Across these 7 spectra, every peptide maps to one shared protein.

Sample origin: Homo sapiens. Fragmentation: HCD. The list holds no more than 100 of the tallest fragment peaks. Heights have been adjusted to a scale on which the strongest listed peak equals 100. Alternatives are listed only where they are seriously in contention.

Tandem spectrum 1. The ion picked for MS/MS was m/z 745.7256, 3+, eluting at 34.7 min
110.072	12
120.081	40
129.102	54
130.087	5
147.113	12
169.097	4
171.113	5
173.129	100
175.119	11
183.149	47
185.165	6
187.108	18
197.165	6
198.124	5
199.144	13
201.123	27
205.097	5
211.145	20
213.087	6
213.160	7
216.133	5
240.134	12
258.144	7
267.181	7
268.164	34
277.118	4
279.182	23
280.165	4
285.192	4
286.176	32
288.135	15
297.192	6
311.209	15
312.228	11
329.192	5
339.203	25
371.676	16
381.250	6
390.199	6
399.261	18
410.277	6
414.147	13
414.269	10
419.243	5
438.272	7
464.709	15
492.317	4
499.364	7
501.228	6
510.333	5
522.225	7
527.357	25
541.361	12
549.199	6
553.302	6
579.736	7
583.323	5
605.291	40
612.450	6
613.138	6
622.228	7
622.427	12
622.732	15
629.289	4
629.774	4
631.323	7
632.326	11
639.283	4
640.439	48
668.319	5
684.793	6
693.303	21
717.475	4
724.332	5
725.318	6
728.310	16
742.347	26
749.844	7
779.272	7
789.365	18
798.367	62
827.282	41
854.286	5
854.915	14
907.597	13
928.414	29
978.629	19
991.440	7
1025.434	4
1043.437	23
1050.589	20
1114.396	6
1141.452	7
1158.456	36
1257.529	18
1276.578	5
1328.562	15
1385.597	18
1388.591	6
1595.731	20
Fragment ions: 110.072: H immonium, 129.102: y1-H2O, 130.087: y1-NH3, 147.113: y1, 169.097: int(SV-H2O), 171.113: int(LG), 183.149: int(IP-CO), 185.165: int(VL-CO), 187.108: int(SV), 198.124: b2-H2O, 199.144: int(VV), 211.145: int(IP), 213.160: int(VL), 216.133: b2, 258.144: y2-H2O, 268.164: int(PLG), 286.176: int(SVV), 297.192: b3-H2O, 312.228: int(VVL), 339.203: int(PLGA), 371.676: y6++, 381.250: int(IPLG), 390.199: y3, 399.261: int(SVVL), 414.269: b4, 438.272: int(PLGAV), 464.709: y8++, 499.364: a5, 501.228: y4-NH3, 510.333: b5-NH3, 522.225: y9++, 527.357: b5, 553.302: int(PLGAVD), 579.736: y10++, 605.291: y5, 622.427: b6-H2O, 640.439: b6, 684.793: y13-NH3++, 693.303: y13++, 724.332: y6-H2O, 725.318: y6-NH3, 742.347: y6, 749.844: y14++, 789.365: y15-H2O++, 798.367: y15++, 854.915: y16++, 907.597: b9, 928.414: y8, 978.629: b10, 1025.434: y9-H2O, 1043.437: y9, 1141.452: y10-NH3, 1158.456: y10, 1257.529: y11, 1328.562: y12, 1385.597: y13, 1595.731: y15
Proposed peptide: KSVVLIPLGAVDDGEHSQNEK (prob. 99%)

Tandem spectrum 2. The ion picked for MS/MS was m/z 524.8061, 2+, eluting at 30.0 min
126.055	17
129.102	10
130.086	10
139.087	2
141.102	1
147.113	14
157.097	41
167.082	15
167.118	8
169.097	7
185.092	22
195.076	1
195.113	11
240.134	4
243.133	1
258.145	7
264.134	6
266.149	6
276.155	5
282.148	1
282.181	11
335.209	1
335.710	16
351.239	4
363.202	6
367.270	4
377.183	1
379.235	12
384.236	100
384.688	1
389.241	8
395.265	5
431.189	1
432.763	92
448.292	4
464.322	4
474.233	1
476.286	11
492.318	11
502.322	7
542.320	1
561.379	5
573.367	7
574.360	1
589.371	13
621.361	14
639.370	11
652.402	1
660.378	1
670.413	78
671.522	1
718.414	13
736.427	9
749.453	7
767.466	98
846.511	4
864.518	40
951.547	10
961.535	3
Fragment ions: 129.102: y1-H2O, 130.086: y1-NH3, 141.102: int(PA-CO), 147.113: y1, 157.097: a2, 167.082: b2-H2O, 167.118: int(PP-CO), 169.097: int(PA), 185.092: b2, 195.113: int(PP), 243.133: int(LE), 258.145: y2-H2O, 264.134: b3-H2O, 266.149: int(PPA), 276.155: y2, 282.148: b3, 282.181: int(PAL), 335.710: y6++, 363.202: int(PPPA), 379.235: int(PPAL), 384.236: y7++, 389.241: y3, 395.265: int(PALL), 432.763: y8++, 476.286: int(PPPAL), 492.318: int(PPALL), 502.322: y4, 589.371: int(PPPALL), 621.361: int(PPALLE), 652.402: y6-H2O, 660.378: b7, 670.413: y6, 749.453: y7-H2O, 767.466: y7, 846.511: y8-H2O, 864.518: y8, 951.547: y9
Proposed peptide: PSPPPALLEK (prob. 99%)

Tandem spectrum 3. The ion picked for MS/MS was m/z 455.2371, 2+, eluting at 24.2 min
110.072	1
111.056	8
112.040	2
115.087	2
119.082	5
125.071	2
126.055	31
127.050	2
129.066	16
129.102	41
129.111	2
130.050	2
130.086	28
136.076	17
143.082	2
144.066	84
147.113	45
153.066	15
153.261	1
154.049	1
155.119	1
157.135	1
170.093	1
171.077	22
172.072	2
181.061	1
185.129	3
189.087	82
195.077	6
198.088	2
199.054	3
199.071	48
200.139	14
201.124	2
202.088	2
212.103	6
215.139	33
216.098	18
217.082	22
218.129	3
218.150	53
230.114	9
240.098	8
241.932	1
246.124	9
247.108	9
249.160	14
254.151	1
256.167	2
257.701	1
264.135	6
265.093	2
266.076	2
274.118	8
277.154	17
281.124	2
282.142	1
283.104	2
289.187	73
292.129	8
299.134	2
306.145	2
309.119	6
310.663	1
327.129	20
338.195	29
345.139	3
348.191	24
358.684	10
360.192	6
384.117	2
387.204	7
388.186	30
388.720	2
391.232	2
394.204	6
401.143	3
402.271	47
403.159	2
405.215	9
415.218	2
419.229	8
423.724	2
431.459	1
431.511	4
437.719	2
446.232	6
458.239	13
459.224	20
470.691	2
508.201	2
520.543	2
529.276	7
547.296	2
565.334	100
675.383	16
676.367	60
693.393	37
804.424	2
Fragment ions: 115.087: int(AA-CO), 129.102: y1-H2O, 130.086: y1-NH3, 136.076: Y immonium, 143.082: int(AA), 147.113: y1, 157.135: int(LA-CO), 185.129: int(LA), 189.087: a2, 199.071: b2-H2O, 200.139: y2-H2O, 201.124: y2-NH3, 212.103: int(TQ-H2O), 217.082: b2, 218.150: y2, 230.114: int(TQ), 249.160: int(YL-CO), 256.167: int(LAA), 264.135: int(QY-CO), 277.154: int(YL), 289.187: y3, 292.129: int(QY), 327.129: b3-H2O, 345.139: b3, 348.191: int(YLA), 388.720: y7-H2O++, 402.271: y4, 405.215: int(QYL), 419.229: int(YLAA), 446.232: precursor-H2O++, 508.201: b4, 565.334: y5, 676.367: y6-NH3, 693.393: y6
Proposed peptide: DTQYLAAK (prob. 99%)

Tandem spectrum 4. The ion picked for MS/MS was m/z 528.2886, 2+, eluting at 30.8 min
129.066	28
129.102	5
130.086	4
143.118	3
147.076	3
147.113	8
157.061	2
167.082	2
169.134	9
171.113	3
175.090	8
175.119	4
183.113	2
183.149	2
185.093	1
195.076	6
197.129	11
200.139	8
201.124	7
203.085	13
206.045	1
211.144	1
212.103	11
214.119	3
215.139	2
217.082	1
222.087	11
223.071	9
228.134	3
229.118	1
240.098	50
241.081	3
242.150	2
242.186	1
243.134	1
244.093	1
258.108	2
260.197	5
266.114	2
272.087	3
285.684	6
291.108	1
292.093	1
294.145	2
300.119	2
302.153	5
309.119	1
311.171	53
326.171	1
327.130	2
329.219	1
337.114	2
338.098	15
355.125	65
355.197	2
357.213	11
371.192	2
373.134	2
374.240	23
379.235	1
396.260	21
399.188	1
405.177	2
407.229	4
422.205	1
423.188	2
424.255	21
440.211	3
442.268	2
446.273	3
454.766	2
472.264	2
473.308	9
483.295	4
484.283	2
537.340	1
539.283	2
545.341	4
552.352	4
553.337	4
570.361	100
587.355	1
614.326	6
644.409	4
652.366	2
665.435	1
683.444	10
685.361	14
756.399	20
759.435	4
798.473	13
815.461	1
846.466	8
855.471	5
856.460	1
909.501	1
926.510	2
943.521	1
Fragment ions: 129.102: y1-H2O, 130.086: y1-NH3, 147.113: y1, 169.134: int(PV-CO), 183.149: int(LP-CO), 197.129: int(PV), 200.139: int(NI-CO), 201.124: int(DL-CO), 211.144: int(LP), 214.119: int(VN), 228.134: int(NI), 229.118: int(DL), 240.098: b2-H2O, 241.081: b2-NH3, 242.186: y2-H2O, 244.093: int(QD), 258.108: b2, 260.197: y2, 285.684: y5++, 311.171: int(PVN), 326.171: int(DLP), 355.125: b3-H2O, 357.213: y3-NH3, 373.134: b3, 374.240: y3, 424.255: int(LPVN), 454.766: y8-H2O++, 473.308: y4, 553.337: y5-NH3, 570.361: y5, 683.444: y6, 798.473: y7, 909.501: y8-NH3
Proposed peptide: EQDLPVNIK (prob. 99%)

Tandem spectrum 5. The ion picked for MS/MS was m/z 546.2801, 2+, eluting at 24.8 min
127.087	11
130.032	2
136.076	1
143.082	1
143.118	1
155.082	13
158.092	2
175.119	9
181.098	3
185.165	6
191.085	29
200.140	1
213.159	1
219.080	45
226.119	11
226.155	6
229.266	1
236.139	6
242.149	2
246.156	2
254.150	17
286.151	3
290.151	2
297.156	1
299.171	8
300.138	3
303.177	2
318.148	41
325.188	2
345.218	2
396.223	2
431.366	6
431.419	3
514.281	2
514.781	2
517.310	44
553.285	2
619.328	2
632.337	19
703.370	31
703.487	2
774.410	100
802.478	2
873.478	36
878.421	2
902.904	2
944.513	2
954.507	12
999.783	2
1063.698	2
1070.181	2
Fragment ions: 143.082: int(AA), 155.082: b2-CH4SO, 158.092: y1-NH3, 175.119: y1, 191.085: a2, 219.080: b2, 242.149: int(LQ), 254.150: b3-CH4SO, 286.151: y2-NH3, 290.151: a3, 300.138: b3-H2O, 303.177: y2, 318.148: b3, 325.188: b4-CH4SO, 396.223: b5-CH4SO, 514.281: precursor-CH4SO++, 517.310: y4, 632.337: y5, 703.370: y6, 774.410: y7, 873.478: y8, 944.513: y9
Proposed peptide: M[Oxidation]AVAADTLQR (prob. 99%)

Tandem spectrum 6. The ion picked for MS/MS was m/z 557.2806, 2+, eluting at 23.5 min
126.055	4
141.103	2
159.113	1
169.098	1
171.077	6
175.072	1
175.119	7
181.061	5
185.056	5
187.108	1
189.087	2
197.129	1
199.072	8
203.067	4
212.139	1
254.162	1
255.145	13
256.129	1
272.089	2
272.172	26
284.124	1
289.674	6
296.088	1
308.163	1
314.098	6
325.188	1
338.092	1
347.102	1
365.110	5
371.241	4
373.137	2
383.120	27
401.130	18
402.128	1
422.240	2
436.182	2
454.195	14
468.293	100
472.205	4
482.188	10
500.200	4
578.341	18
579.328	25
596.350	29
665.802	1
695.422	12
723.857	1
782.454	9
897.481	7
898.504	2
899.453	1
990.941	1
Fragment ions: 159.113: int(SV-CO), 169.098: int(SV-H2O), 175.072: int(SD-CO), 175.119: y1, 185.056: int(SD-H2O), 187.108: int(SV), 189.087: a2, 197.129: int(PV), 199.072: b2-H2O, 203.067: int(SD), 254.162: y2-H2O, 255.145: y2-NH3, 272.172: y2, 314.098: b3-H2O, 325.188: int(VQP), 371.241: y3, 401.130: b4-H2O, 422.240: int(QPVP), 468.293: y4, 500.200: b5-H2O, 579.328: y5-NH3, 596.350: y5, 695.422: y6, 782.454: y7, 897.481: y8
Proposed peptide: ESDSVQPVPR (prob. 99%)

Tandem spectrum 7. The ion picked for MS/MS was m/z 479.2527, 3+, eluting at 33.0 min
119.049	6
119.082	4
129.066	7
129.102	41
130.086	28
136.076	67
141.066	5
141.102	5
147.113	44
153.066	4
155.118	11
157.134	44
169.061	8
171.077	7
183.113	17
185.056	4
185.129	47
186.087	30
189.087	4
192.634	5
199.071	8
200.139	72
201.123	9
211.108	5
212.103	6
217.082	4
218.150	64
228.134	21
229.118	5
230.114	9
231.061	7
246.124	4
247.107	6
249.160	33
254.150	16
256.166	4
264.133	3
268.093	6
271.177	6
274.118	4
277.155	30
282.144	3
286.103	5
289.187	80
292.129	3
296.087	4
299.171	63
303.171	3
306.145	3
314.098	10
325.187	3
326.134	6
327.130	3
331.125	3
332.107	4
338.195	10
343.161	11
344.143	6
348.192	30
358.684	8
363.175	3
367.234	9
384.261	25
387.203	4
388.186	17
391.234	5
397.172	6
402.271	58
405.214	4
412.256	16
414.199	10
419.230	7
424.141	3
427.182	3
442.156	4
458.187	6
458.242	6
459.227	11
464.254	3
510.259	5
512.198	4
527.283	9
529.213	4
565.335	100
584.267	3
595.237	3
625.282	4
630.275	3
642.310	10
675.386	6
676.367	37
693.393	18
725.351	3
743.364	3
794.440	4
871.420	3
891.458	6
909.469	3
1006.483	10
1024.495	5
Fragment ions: 129.102: y1-H2O, 130.086: y1-NH3, 136.076: Y immonium, 147.113: y1, 157.134: a2, 185.129: b2, 186.087: int(AN), 189.087: int(DT-CO), 199.071: int(DT-H2O), 200.139: y2-H2O, 201.123: y2-NH3, 212.103: int(TQ-H2O), 217.082: int(DT), 218.150: y2, 228.134: int(NI), 229.118: int(ID), 230.114: int(TQ), 231.061: int(DD), 249.160: int(YL-CO), 256.166: int(LAA), 264.133: int(QY-CO), 271.177: a3, 277.155: int(YL), 282.144: b3-NH3, 289.187: y3, 292.129: int(QY), 299.171: b3, 314.098: int(DDT-H2O), 332.107: int(DDT), 343.161: int(NID), 344.143: int(IDD), 348.192: int(YLA), 384.261: y4-H2O, 402.271: y4, 405.214: int(QYL), 412.256: b4, 414.199: int(ANID), 419.230: int(YLAA), 458.187: int(NIDD), 510.259: b5-NH3, 527.283: b5, 565.335: y5, 625.282: b6-NH3, 642.310: b6, 676.367: y6-NH3, 693.393: y6, 725.351: b7-H2O, 743.364: b7, 794.440: y7, 871.420: b8, 891.458: y8-H2O, 909.469: y8, 1006.483: y9-H2O, 1024.495: y9
Proposed peptide: IANIDDTQYLAAK (prob. 99%)

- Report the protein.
  Beta-Ala-His dipeptidase (CNDP1, Q96KN2).

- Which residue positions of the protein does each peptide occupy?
  PSPPPALLEK (28-37), ESDSVQPVPR (60-69), MAVAADTLQR (78-87), EQDLPVNIK (184-192), IANIDDTQYLAAK (419-431), DTQYLAAK (424-431), KSVVLIPLGAVDDGEHSQNEK (463-483).

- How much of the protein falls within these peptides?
  14% of the sequence (73 out of 507 residues).